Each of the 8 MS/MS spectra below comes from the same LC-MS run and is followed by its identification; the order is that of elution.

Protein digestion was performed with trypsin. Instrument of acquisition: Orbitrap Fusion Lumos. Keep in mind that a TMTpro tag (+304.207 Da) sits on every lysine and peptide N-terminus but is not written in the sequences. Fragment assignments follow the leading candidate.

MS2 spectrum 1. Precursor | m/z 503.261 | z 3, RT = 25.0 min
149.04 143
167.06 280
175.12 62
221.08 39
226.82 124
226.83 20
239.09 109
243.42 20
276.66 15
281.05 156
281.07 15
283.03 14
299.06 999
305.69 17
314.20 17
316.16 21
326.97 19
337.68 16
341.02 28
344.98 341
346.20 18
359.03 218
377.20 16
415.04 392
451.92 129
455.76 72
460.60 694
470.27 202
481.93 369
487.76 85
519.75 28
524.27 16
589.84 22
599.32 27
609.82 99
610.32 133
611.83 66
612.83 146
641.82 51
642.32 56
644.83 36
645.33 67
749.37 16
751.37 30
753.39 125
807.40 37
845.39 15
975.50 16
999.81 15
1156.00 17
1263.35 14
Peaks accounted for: 175.12 [y1] | 377.20 [y7 2+] | 470.27 [y4] | 481.93 [precursor-CH4SO 3+] | 519.75 [b6 2+] | 599.32 [y5] | 753.39 [y7]
Leading candidate: M(ox)M(ox)RPGEPPTR
P(correct): 90%
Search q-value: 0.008; Measured neutral mass: 1506.761 Da

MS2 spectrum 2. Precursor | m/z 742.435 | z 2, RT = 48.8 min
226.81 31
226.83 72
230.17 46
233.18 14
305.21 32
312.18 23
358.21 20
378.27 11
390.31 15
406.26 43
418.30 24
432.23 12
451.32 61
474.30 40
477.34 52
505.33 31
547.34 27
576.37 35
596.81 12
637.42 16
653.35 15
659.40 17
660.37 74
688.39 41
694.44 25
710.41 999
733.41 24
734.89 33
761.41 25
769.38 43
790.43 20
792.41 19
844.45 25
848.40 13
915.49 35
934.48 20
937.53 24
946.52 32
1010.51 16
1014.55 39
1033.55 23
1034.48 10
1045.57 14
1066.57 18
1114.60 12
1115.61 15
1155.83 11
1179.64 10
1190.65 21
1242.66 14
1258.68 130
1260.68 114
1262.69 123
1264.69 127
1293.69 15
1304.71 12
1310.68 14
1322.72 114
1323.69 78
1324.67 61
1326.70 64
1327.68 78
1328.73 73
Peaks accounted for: 305.21 [intact tag] | 390.31 [a1] | 418.30 [b1] | 451.32 [y1] | 547.34 [b2] | 576.37 [a3] | 637.42 [y3] | 694.44 [y4] | 790.43 [b5] | 934.48 [b7] | 937.53 [y7] | 1033.55 [b8] | 1066.57 [y8]
Leading candidate: LEGGEGSVK
P(correct): 90%
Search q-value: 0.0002; Measured neutral mass: 1482.855 Da

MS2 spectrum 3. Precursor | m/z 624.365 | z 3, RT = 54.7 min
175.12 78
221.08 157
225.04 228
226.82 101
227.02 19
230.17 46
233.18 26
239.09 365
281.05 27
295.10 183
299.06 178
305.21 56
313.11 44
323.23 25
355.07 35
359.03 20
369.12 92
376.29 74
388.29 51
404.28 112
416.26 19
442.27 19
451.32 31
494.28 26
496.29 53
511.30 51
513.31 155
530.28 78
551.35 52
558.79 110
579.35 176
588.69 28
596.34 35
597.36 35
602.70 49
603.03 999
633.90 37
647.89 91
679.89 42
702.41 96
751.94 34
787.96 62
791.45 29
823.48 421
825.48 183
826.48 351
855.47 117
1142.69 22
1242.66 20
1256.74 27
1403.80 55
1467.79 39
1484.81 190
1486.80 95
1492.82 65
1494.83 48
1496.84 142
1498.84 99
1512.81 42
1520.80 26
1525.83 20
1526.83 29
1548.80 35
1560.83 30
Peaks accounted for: 175.12 [y1] | 305.21 [intact tag] | 376.29 [a1] | 404.28 [b1] | 416.26 [y4] | 496.29 [y5-NH3] | 513.31 [y5] | 551.35 [b2] | 603.03 [precursor-CH4SO 3+] | 679.89 [b6 2+] | 1142.69 [y8-CH4SO] | 1256.74 [y9-CH4SO] | 1403.80 [y10-CH4SO] | 1467.79 [y10] | 1494.83 [b8-H2O]
Leading candidate: VFNM(ox)NKPGALR
P(correct): 90%
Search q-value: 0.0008; Measured neutral mass: 1870.073 Da

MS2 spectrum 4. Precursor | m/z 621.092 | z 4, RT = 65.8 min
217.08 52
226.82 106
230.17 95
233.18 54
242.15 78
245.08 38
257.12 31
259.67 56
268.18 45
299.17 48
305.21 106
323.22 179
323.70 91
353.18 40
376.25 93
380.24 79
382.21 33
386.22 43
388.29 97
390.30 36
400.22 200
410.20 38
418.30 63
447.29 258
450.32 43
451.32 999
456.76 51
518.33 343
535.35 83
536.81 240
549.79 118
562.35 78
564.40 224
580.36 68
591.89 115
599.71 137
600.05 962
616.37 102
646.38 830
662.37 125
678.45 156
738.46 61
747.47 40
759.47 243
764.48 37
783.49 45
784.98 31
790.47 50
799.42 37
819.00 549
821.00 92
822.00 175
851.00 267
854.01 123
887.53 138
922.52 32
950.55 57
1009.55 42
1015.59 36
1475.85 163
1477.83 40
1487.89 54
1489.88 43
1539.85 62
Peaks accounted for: 242.15 [int(GLA)] | 299.17 [int(QGL)] | 305.21 [intact tag] | 376.25 [b1] | 447.29 [b2] | 451.32 [y1] | 518.33 [b3] | 564.40 [y2] | 646.38 [b4] | 678.45 [y3] | 759.47 [b5] | 790.47 [y4-NH3] | 887.53 [b6] | 922.52 [y5] | 1009.55 [y6] | 1015.59 [b7]
Leading candidate: AAAQLQQGLADTSDENLK
P(correct): 99%
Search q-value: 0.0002; Measured neutral mass: 2480.339 Da

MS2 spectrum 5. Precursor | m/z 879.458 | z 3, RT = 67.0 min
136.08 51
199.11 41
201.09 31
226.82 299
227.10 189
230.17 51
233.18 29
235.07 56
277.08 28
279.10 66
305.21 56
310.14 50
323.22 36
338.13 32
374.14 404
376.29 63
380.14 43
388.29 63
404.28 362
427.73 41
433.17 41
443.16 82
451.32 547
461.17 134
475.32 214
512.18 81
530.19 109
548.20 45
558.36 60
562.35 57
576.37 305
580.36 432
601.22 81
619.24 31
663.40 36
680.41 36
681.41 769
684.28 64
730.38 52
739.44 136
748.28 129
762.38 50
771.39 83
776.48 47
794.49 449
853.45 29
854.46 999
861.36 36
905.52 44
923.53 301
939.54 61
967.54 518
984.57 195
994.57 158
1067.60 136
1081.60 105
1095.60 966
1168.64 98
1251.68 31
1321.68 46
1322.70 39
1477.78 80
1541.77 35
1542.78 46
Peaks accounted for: 136.08 [Imm-Y] | 199.11 [int(PE-CO)] | 201.09 [int(AE)] | 227.10 [int(PE)] | 235.07 [int(M(ox)S)] | 277.08 [int(EM(ox))] | 279.10 [int(YD)] | 305.21 [intact tag] | 374.14 [int(PEM(ox))] | 376.29 [a1] | 380.14 [int(TYD)] | 404.28 [b1] | 451.32 [y1] | 461.17 [int(PEM(ox)S)] | 475.32 [b2] | 548.20 [int(PEM(ox)SS)] | 558.36 [b3-H2O] | 562.35 [y2-H2O] | 576.37 [b3] | 580.36 [y2] | 619.24 [int(PEM(ox)SSA)] | 663.40 [y3-H2O] | 681.41 [y3] | 762.38 [y11-H2O 2+] | 771.39 [y11 2+] | 776.48 [y4-H2O] | 794.49 [y4] | 854.46 [b5] | 905.52 [y5-H2O] | 923.53 [y5] | 939.54 [a6] | 967.54 [b6] | 994.57 [y6] | 1067.60 [a7] | 1081.60 [y7] | 1095.60 [b7] | 1168.64 [y8] | 1251.68 [y9-CH4SO] | 1477.78 [y11-CH4SO] | 1541.77 [y11] | 1542.78 [y11 isotope]
Leading candidate: VATYDLQPEM(ox)SSAELTEK
P(correct): 99%
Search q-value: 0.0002; Measured neutral mass: 2635.352 Da

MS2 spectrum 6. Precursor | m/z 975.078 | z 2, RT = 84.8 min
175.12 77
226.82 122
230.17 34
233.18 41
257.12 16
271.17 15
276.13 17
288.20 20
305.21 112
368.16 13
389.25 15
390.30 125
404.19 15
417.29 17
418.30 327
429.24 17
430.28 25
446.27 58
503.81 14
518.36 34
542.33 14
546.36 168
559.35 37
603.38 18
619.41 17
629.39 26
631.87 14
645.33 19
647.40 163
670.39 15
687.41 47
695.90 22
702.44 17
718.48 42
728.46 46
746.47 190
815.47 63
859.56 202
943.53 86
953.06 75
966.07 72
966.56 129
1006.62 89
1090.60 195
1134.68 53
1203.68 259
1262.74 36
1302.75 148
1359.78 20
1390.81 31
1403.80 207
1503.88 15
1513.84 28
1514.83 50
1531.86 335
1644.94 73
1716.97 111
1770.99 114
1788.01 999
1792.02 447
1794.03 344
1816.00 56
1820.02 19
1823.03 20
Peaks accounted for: 175.12 [y1] | 257.12 [int(QQ)] | 271.17 [y2-NH3] | 276.13 [int(FQ)] | 288.20 [y2] | 305.21 [intact tag] | 389.25 [y3] | 390.30 [a1] | 404.19 [int(FQQ)] | 418.30 [b1] | 429.24 [y4-NH3] | 446.27 [y4] | 518.36 [a2] | 542.33 [y5-NH3] | 546.36 [b2] | 559.35 [y5] | 619.41 [a3] | 629.39 [b3-H2O] | 647.40 [b3] | 670.39 [y6-NH3] | 687.41 [y6] | 718.48 [a4] | 728.46 [b4-H2O] | 746.47 [b4] | 815.47 [y7] | 859.56 [b5] | 943.53 [y8] | 966.07 [precursor-H2O 2+] | 966.56 [precursor-NH3 2+] | 1006.62 [b6] | 1090.60 [y9] | 1134.68 [b7] | 1203.68 [y10] | 1262.74 [b8] | 1302.75 [y11] | 1390.81 [b9] | 1403.80 [y12] | 1503.88 [b10] | 1513.84 [y13-H2O] | 1514.83 [y13-NH3] | 1531.86 [y13]
Leading candidate: LQTVLFQQQLGTLR
P(correct): 99%
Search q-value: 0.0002; Measured neutral mass: 1948.141 Da

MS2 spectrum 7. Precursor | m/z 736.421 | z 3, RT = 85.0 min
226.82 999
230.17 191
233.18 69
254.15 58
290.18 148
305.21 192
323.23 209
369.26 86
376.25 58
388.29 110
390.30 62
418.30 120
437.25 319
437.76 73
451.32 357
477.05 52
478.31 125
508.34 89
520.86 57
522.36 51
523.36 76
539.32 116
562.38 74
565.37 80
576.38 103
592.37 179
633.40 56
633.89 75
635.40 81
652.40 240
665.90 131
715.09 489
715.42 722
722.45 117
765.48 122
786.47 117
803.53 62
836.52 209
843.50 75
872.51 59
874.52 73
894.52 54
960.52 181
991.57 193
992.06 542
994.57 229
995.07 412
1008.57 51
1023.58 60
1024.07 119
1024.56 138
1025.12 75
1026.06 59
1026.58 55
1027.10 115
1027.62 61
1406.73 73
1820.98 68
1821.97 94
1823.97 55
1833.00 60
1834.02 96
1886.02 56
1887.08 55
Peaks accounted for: 305.21 [intact tag] | 369.26 [b1 2+] | 478.31 [b3 2+] | 592.37 [b5 2+] | 665.90 [b6 2+] | 715.09 [precursor-CH4SO 3+] | 715.42 [precursor-CH4SO 3+ isotope] | 722.45 [b7 2+] | 786.47 [b8 2+] | 843.50 [b9 2+] | 960.52 [y8-CH4SO] | 1008.57 [b12-NH3 2+] | 1406.73 [y12-CH4SO]
Leading candidate: KAFIDFLQNTVM(ox)R
P(correct): 90%
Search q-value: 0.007; Measured neutral mass: 2206.241 Da

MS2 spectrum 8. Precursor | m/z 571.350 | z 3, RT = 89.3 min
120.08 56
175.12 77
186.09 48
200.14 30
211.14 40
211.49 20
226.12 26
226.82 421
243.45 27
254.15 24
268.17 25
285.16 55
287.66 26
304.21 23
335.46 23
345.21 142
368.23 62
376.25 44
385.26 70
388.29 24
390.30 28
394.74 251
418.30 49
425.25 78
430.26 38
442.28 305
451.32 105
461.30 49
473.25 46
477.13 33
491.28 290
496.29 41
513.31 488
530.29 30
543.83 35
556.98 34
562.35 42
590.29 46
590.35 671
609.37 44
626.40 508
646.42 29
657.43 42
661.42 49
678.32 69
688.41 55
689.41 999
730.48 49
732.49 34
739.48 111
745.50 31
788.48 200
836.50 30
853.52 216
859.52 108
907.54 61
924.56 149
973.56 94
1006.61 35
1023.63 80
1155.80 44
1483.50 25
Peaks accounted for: 175.12 [y1] | 186.09 [int(AN)] | 211.14 [int(PL)] | 226.12 [int(AGP)] | 268.17 [int(GPL)] | 285.16 [int(VAN)] | 368.23 [y3-NH3] | 376.25 [b1] | 385.26 [y3] | 425.25 [y4-NH3] | 442.28 [y4] | 491.28 [b2] | 496.29 [y5-NH3] | 513.31 [y5] | 562.35 [a3] | 590.35 [b3] | 609.37 [y6-NH3] | 626.40 [y6] | 661.42 [a4] | 689.41 [b4] | 739.48 [y7] | 788.48 [b5] | 836.50 [y8-NH3] | 853.52 [y8] | 859.52 [b6] | 907.54 [y9-NH3] | 924.56 [y9] | 973.56 [b7] | 1006.61 [y10-NH3] | 1023.63 [y10]
Leading candidate: ADVVVANILAGPLR
P(correct): 99%
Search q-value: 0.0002; Measured neutral mass: 1711.028 Da